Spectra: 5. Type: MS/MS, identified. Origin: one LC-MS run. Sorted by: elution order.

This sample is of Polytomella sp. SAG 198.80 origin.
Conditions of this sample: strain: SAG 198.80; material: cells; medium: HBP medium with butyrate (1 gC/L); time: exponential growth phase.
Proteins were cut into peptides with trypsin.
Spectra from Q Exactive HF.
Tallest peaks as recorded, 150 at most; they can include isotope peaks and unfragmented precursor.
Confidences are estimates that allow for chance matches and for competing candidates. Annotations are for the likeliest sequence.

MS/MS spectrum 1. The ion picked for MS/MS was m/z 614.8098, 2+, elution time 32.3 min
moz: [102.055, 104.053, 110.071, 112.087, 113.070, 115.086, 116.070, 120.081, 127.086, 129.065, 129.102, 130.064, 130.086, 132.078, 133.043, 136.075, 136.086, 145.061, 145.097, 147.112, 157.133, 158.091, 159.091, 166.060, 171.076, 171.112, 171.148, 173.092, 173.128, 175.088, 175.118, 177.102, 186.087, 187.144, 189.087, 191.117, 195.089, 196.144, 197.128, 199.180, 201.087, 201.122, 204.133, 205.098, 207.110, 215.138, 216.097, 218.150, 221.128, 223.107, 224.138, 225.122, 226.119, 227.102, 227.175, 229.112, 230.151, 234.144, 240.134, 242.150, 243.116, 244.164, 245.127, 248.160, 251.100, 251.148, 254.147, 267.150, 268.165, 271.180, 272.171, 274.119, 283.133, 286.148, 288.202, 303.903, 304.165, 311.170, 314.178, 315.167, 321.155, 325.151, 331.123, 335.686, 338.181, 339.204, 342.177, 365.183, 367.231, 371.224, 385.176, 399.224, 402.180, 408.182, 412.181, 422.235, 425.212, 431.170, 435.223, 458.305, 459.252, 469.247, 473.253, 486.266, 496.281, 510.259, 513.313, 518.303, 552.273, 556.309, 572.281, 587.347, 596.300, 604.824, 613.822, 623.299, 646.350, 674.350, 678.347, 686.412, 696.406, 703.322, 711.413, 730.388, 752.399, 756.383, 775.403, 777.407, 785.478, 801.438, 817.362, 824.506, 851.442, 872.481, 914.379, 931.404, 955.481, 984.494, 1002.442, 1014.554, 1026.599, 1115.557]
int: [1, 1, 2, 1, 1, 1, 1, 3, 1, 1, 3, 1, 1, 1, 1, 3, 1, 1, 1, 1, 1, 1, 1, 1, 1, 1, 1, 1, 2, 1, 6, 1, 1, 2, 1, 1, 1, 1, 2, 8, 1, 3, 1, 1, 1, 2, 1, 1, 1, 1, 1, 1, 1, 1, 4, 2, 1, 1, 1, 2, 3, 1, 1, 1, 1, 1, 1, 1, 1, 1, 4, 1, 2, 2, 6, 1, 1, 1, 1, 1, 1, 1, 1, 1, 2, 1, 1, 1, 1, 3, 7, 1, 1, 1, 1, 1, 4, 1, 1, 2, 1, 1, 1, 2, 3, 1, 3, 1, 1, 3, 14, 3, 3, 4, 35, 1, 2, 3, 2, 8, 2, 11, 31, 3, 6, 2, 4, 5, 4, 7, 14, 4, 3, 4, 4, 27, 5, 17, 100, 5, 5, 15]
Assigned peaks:
104.053,imm. M
112.087,imm. R-NH3
120.081,imm. F
136.075,imm. Y
158.091,y1-NH3+
175.118,y1+
186.087,int(AN)
199.180,a2+
223.107,int(SY-CO)
227.175,b2+
251.100,int(SY)
321.155,y2-NH3+
338.181,y2+
408.182,y3-NH3+
425.212,y3+
431.170,int(ANNM)
572.281,y4+
703.322,y5+
817.362,y6+
914.379,y7-NH3+
931.404,y7+
1002.442,y8+
Suggested sequence: LLANNMFSYR (secure, 99%)
From protein: Proteasome subunit beta (PPAR00522_LOCUS21067, A0A7S0YSK3)
Position in protein: 141-150

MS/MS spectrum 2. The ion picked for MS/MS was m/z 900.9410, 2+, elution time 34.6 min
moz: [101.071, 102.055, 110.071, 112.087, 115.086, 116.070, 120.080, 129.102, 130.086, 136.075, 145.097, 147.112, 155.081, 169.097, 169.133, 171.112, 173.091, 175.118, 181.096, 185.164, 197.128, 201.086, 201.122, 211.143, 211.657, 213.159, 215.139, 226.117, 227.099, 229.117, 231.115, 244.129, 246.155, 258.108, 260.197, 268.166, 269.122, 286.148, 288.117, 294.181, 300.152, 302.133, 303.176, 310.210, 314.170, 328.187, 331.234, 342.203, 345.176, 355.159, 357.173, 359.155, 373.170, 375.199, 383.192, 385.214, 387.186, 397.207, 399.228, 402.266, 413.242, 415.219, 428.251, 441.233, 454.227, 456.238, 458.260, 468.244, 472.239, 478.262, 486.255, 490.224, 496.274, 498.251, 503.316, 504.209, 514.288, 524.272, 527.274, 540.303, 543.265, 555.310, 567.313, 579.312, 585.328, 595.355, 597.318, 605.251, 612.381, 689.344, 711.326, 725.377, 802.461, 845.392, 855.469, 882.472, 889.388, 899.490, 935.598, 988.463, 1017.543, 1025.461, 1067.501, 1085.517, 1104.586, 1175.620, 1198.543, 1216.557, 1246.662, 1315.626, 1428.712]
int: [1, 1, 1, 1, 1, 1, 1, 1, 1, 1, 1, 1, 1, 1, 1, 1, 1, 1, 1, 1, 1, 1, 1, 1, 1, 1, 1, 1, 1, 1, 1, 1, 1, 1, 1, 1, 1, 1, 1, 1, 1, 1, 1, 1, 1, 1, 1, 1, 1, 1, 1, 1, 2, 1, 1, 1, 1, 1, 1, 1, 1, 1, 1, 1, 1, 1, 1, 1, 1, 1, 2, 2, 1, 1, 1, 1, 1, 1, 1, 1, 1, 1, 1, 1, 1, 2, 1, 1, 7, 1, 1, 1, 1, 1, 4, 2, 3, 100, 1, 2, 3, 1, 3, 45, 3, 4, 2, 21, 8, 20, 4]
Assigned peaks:
102.055,imm. E
112.087,imm. R-NH3
145.097,a2+
155.081,b2-H2O+
169.133,int(PV-CO)
173.091,b2+
175.118,y1+
185.164,int(IV-CO)
197.128,int(PV)
201.086,int(AE)
213.159,int(IV)
226.117,b3-H2O+
231.115,int(VM)
244.129,b3+
246.155,y2+
302.133,int(TAE)
314.170,int(AEI)
342.203,int(EIV)
345.176,a4+
355.159,b4-H2O+
373.170,b4+
375.199,y3+
415.219,int(TAEI)
458.260,a5+
468.244,b5-H2O+
486.255,b5+
490.224,y4+
543.265,y10++
567.313,b6-H2O+
585.328,b6+
605.251,y5+
988.463,y9+
1067.501,y10-H2O+
1085.517,y10+
1198.543,y11-H2O+
1216.557,y11+
1315.626,y12+
1428.712,y13+
Suggested sequence: ATAEIVMPVGNLDDEAR (secure, 99%)
From protein: Fatty acid desaturase domain-containing protein (PPAR00522_LOCUS2161, A0A7S0YAH9)
Position in protein: 46-62
Further peaks fit a co-eluting peptide: VEVAGVAASGASAEVTAALK/2 at m/z 900.98, with y1+ 147.112, b2+ 229.117, y2+ 260.197, b3+ 328.187, y3+ 331.234, y5+ 503.316, b6+ 555.310, y8+ 802.461, y12+ 1104.586, y13+ 1175.620, y14+ 1246.662

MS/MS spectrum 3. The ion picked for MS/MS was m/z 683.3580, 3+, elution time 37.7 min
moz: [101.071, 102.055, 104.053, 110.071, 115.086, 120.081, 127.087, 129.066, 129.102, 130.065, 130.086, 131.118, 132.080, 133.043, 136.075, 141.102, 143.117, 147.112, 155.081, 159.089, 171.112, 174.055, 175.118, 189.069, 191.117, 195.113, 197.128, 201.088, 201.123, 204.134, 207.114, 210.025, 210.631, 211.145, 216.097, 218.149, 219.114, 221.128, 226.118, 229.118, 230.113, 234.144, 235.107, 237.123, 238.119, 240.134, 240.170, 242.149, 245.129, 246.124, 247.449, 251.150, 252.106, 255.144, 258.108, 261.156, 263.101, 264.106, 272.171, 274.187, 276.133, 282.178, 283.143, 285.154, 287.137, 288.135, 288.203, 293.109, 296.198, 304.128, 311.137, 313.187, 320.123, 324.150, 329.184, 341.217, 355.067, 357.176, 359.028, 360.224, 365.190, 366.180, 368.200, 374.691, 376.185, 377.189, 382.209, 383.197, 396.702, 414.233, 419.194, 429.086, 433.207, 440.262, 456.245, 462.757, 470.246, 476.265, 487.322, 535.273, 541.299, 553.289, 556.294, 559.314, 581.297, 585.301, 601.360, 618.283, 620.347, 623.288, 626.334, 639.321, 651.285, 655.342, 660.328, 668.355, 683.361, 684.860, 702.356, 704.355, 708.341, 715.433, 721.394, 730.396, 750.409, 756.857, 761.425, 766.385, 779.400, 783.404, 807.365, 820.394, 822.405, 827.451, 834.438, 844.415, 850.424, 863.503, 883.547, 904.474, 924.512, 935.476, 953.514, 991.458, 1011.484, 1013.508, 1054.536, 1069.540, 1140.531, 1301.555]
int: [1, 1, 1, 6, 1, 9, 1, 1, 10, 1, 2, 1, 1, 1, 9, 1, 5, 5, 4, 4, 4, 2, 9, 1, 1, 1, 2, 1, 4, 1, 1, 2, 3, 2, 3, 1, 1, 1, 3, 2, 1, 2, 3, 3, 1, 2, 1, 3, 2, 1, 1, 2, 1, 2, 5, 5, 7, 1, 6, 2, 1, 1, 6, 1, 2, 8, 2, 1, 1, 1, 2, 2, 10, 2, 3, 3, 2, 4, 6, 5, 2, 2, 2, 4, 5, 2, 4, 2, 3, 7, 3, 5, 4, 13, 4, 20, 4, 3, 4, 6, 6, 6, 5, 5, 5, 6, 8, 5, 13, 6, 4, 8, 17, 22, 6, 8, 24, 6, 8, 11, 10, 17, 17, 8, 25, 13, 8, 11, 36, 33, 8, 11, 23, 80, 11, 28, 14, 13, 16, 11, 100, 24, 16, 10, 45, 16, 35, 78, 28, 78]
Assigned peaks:
101.071,imm. Q
120.081,imm. F
136.075,imm. Y
175.118,y1+
255.144,y2-NH3+
272.171,y2+
283.143,a2+
311.137,b2+
383.197,y7-H2O++
440.262,y4+
541.299,y5+
639.321,b5+
655.342,y6+
766.385,y7-NH3+
783.404,y7+
807.365,b7-NH3+
953.514,y9+
Suggested sequence: YFTNLANVATGIQNTPAPR (probable, 90%)
From protein: RIIa domain-containing protein (PPAR00522_LOCUS8137, A0A7S0YEE2)
Position in protein: 44-62

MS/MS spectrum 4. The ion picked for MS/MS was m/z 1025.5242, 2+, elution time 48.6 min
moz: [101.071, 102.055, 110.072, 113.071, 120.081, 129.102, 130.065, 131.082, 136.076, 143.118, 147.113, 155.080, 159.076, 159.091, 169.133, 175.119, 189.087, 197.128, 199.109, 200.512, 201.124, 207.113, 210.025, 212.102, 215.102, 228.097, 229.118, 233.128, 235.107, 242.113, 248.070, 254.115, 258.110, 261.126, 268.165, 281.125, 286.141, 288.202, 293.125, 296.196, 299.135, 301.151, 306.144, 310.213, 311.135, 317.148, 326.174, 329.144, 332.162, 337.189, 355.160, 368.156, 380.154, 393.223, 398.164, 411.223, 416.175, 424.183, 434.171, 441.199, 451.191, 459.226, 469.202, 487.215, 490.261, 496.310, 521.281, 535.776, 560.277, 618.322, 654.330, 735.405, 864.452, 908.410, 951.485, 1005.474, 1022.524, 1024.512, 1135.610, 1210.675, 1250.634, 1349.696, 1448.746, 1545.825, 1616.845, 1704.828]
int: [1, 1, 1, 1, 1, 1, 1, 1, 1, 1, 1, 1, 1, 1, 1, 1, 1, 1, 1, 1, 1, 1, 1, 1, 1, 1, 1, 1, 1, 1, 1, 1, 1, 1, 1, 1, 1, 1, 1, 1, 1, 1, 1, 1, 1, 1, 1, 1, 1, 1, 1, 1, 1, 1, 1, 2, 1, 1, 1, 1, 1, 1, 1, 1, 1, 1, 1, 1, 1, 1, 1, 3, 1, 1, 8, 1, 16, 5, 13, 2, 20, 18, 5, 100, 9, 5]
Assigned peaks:
101.071,imm. Q
102.055,imm. E
120.081,imm. F
131.082,a2+
159.076,b2+
169.133,int(PV-CO)
175.119,y1+
189.087,int(ST)
197.128,int(PV)
201.124,int(DI-CO)
215.102,int(VD)
228.097,b3-H2O+
229.118,int(DI)
268.165,int(APV)
296.196,int(PVV)
329.144,b4-H2O+
393.223,y3+
411.223,int(PVVD)
416.175,b5-H2O+
487.215,b6-H2O+
490.261,int(TIQF)
521.281,y4+
735.405,y6+
864.452,y7+
951.485,y8+
1022.524,y9+
1135.610,y10+
1250.634,y11+
1349.696,y12+
1448.746,y13+
1545.825,y14+
1616.845,y15+
Suggested sequence: SASTSAPVVDIASETIQFAR (secure, 99%)
From protein: Aldehyde dehydrogenase domain-containing protein (PPAR00522_LOCUS17301, A0A7S0VE95)
Position in protein: 51-70

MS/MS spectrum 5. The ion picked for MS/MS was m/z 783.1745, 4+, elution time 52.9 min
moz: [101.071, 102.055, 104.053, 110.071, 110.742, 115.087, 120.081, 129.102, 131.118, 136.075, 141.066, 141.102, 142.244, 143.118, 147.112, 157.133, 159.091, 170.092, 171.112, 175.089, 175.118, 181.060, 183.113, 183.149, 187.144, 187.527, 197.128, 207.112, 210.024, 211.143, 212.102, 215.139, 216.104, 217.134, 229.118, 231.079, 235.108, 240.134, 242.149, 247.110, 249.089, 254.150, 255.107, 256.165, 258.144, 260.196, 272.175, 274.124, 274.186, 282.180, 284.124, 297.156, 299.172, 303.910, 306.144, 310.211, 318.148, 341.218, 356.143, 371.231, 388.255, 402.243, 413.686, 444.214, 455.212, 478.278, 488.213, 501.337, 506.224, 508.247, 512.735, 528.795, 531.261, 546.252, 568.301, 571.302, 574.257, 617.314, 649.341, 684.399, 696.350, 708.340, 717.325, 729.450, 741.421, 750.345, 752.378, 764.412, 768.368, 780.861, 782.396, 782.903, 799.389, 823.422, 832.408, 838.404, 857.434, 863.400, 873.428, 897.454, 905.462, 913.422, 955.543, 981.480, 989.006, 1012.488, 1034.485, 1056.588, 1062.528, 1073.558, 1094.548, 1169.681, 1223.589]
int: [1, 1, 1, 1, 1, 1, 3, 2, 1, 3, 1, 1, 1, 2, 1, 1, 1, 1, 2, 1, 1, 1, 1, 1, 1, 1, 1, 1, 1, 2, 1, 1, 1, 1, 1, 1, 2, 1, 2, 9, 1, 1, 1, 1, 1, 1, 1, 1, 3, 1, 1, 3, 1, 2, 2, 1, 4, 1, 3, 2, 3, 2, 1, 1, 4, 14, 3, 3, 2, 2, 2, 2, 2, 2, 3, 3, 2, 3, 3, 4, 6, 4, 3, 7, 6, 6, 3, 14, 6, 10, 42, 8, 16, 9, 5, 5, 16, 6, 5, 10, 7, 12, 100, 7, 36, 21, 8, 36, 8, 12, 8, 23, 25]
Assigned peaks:
101.071,imm. Q
102.055,imm. E
104.053,imm. M
129.102,y1-H2O+
136.075,imm. Y
143.118,a2+
147.112,y1+
171.112,b2+
187.144,int(LT-CO)
197.128,int(LT-H2O)
215.139,int(LT)
229.118,int(VE)
231.079,int(M(ox)T-H2O)
240.134,int(EK-H2O)
242.149,int(LQ)
249.089,int(M(ox)T)
254.150,b3-CH4SO+
258.144,int(EK)
260.196,y2+
297.156,int(PAQ)
318.148,b3+
341.218,int(VLQ)
356.143,int(PEE)
371.231,y3-NH3+
388.255,y3+
455.212,int(PEEV)
478.278,y8++
488.213,b5-H2O+
501.337,y4+
506.224,b5+
528.795,y9++
696.350,b13++
729.450,y6+
750.345,b7-H2O+
768.368,b7+
955.543,y8+
1056.588,y9+
1169.681,y10+
1223.589,b11+
Suggested sequence: GIM(ox)TSYVEKPTPAQAASLVLTPEEVLQLK (secure, 99%)
From protein: glucose-1-phosphate adenylyltransferase (PPAR00522_LOCUS6179, A0A6U0V060)
Position in protein: 268-296